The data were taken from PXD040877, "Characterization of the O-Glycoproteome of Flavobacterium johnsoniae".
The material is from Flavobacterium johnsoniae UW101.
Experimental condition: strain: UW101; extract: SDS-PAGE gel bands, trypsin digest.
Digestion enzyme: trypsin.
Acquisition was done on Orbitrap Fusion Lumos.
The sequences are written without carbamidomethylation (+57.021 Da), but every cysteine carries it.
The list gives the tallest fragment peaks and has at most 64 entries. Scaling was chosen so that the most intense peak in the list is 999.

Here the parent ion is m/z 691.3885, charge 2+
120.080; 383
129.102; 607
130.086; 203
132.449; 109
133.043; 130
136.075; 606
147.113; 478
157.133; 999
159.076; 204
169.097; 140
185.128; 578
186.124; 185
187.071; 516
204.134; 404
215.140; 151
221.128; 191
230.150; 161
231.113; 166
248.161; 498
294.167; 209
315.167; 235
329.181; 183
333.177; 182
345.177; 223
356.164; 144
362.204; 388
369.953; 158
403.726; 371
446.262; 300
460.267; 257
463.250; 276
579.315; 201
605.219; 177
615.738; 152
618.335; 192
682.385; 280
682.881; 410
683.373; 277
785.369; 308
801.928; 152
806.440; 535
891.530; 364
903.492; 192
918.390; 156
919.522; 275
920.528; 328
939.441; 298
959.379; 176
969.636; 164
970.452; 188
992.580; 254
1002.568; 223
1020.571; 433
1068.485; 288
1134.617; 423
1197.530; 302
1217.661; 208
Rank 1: HRVWINLTNTK (confidence 0.99)
PTMs: none
Calculated monoisotopic mass: 1380.7626 Da
Error: -0.1 ppm
Intensity explained: 46%
Source protein: T9SS type A sorting domain-containing protein (Fjoh_3108, A5FF99)
Organism: Flavobacterium johnsoniae
Ions assigned: [(147.113, "y1 +K"), (248.161, "y2 +T"), (362.204, "y3 +N"), (463.250, "y4 +T"), (294.167, "b2 +HR"), (579.315, "b4 +VW"), (806.440, "b6 +IN"), (403.726, "b6^2"), (919.522, "b7 +L"), (460.267, "b7^2"), (1020.571, "b8 +T"), (1134.617, "b9 +N"), (618.335, "b10^2 +T"), (129.102, "y1-H2O"), (130.086, "y1-NH3"), (230.150, "y2-H2O"), (345.177, "y3-NH3"), (1002.568, "b8-H2O"), (1217.661, "b10-H2O"), (891.530, "a7"), (992.580, "a8"), (682.385, "precursor-H2O^2"), (682.881, "precursor-NH3^2"), (329.181, "int. NLT")]
Further peaks fit a co-eluting peptide: ALEESNYELEGK (2+, m/z 691.32): b2 185.128, y2 204.134, y3 333.177, y4 446.262, y8 939.441, y9 1068.485, y10 1197.530